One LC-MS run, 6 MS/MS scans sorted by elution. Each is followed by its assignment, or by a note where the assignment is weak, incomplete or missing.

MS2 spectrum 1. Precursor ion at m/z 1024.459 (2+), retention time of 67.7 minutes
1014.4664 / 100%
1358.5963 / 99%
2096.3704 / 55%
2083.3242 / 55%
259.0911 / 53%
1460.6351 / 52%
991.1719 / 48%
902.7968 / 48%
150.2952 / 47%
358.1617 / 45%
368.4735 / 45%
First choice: EVEETTGSEAPAEGADEPTK selected as M+1 (60%); or another sequence or form (40%)
Annotated peaks:
1014.4664 / 100% y10
1358.5963 / 99% y14
2096.3704 / 55% ?
2083.3242 / 55% ?
259.0911 / 53% ?
1460.6351 / 52% ?
991.1719 / 48% ?
902.7968 / 48% ?
150.2952 / 47% ?
358.1617 / 45% b3
368.4735 / 45% ?

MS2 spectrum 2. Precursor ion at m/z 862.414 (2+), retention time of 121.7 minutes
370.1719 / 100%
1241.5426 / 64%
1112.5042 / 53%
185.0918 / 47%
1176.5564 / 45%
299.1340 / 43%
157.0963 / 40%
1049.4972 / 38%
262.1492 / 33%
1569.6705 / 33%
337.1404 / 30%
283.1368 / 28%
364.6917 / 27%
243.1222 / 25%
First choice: SPNALQANM(ox)ELEFSR selected as M+1 (75%); or SPNALQ(deam)ANM(ox)ELEFSR (10%)
Annotated peaks, taking the likeliest candidate:
370.1719 / 100% b4
1241.5426 / 64% ?
1112.5042 / 53% y9
185.0918 / 47% b2
1176.5564 / 45% y10-CH4SO
299.1340 / 43% b3
157.0963 / 40% a2
1049.4972 / 38% ?
262.1492 / 33% y2
1569.6705 / 33% ?
337.1404 / 30% ?
283.1368 / 28% ?
364.6917 / 27% ?
243.1222 / 25% ?

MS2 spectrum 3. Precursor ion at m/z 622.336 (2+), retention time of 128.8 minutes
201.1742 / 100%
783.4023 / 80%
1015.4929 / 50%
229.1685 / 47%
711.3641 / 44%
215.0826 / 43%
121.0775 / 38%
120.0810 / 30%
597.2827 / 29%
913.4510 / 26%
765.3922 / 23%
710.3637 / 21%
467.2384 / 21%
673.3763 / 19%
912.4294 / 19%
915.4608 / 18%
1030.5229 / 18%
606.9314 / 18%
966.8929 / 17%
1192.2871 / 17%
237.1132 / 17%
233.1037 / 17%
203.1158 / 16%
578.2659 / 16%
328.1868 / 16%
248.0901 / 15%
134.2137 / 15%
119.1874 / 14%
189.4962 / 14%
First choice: VLDPENPFRR selected as M+1 (50%); or another sequence or form (50%)
Annotated peaks:
201.1742 / 100% ?
783.4023 / 80% ?
1015.4929 / 50% ?
229.1685 / 47% ?
711.3641 / 44% ?
215.0826 / 43% ?
121.0775 / 38% ?
120.0810 / 30% immonium F
597.2827 / 29% ?
913.4510 / 26% ?
765.3922 / 23% b7
710.3637 / 21% ?
467.2384 / 21% ?
673.3763 / 19% ?
912.4294 / 19% b8
915.4608 / 18% ?
1030.5229 / 18% y8
606.9314 / 18% ?
966.8929 / 17% ?
1192.2871 / 17% ?
237.1132 / 17% ?
233.1037 / 17% ?
203.1158 / 16% ?
578.2659 / 16% ?
328.1868 / 16% b3
248.0901 / 15% ?
134.2137 / 15% ?
119.1874 / 14% ?
189.4962 / 14% ?

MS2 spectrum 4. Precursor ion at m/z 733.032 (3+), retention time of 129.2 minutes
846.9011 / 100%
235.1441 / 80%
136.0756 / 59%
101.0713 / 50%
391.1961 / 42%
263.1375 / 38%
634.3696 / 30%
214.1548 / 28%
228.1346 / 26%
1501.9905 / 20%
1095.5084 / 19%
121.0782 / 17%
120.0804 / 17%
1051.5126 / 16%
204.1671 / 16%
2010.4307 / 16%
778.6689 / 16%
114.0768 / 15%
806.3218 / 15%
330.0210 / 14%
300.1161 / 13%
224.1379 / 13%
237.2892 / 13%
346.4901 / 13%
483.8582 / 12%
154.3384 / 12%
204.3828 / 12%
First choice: YVQIPSDQGISFDKNPEMK selected as M+1 (60%); or another sequence or form (40%)
Annotated peaks:
846.9011 / 100% b15++
235.1441 / 80% a2
136.0756 / 59% immonium Y
101.0713 / 50% immonium Q
391.1961 / 42% b3
263.1375 / 38% b2
634.3696 / 30% ?
214.1548 / 28% ?
228.1346 / 26% int. VQ
1501.9905 / 20% ?
1095.5084 / 19% y9
121.0782 / 17% ?
120.0804 / 17% immonium F
1051.5126 / 16% ?
204.1671 / 16% ?
2010.4307 / 16% ?
778.6689 / 16% ?
114.0768 / 15% ?
806.3218 / 15% ?
330.0210 / 14% ?
300.1161 / 13% ?
224.1379 / 13% ?
237.2892 / 13% ?
346.4901 / 13% ?
483.8582 / 12% ?
154.3384 / 12% ?
204.3828 / 12% ?

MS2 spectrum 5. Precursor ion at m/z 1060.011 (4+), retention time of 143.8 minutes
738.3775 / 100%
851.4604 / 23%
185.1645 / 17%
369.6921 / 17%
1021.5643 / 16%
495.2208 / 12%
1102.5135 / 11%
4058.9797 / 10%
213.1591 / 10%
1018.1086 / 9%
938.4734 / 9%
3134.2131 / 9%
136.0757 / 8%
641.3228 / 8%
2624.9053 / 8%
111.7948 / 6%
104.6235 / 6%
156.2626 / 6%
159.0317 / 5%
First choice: IVGPNATGETC(cam)HIVIDHGGQM(ox)PYWEGQSYGIIPPGENPK selected as M+2 (60%); or another sequence or form (40%)
Annotated peaks:
738.3775 / 100% y7
851.4604 / 23% y8
185.1645 / 17% a2
369.6921 / 17% y7++
1021.5643 / 16% y10
495.2208 / 12% int. PPGEN
1102.5135 / 11% b21++
4058.9797 / 10% ?
213.1591 / 10% b2
1018.1086 / 9% ?
938.4734 / 9% ?
3134.2131 / 9% ?
136.0757 / 8% immonium Y
641.3228 / 8% y6
2624.9053 / 8% ?
111.7948 / 6% ?
104.6235 / 6% ?
156.2626 / 6% ?
159.0317 / 5% ?

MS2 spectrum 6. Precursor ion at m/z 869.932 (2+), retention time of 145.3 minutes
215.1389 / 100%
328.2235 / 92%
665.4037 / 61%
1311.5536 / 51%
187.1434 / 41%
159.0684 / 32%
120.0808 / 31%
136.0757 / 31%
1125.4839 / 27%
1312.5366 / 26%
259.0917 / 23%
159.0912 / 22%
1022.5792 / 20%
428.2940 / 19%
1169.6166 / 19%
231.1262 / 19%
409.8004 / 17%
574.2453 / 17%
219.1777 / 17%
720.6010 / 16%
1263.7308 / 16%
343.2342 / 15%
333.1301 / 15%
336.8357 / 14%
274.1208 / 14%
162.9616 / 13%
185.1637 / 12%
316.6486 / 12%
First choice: EEFYFSVGNPPQPVK selected as M+1 (80%); or another sequence or form (20%)
Annotated peaks:
215.1389 / 100% ?
328.2235 / 92% ?
665.4037 / 61% y6
1311.5536 / 51% ?
187.1434 / 41% ?
159.0684 / 32% ?
120.0808 / 31% immonium F
136.0757 / 31% immonium Y
1125.4839 / 27% ?
1312.5366 / 26% ?
259.0917 / 23% b2
159.0912 / 22% ?
1022.5792 / 20% y10
428.2940 / 19% ?
1169.6166 / 19% y11
231.1262 / 19% ?
409.8004 / 17% ?
574.2453 / 17% ?
219.1777 / 17% ?
720.6010 / 16% ?
1263.7308 / 16% ?
343.2342 / 15% y3
333.1301 / 15% ?
336.8357 / 14% ?
274.1208 / 14% ?
162.9616 / 13% ?
185.1637 / 12% ?
316.6486 / 12% ?

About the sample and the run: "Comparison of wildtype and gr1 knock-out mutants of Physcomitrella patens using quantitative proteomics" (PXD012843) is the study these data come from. The sample under study is from Physcomitrium patens. Conditions of this sample: material: protonema; treatment: high light; time: 1 h; mixed genotypes: wild type background (plastid roGFP2 sensor line) and gr1 knockout. Enzyme: trypsin. Measured on Q Exactive (HCD).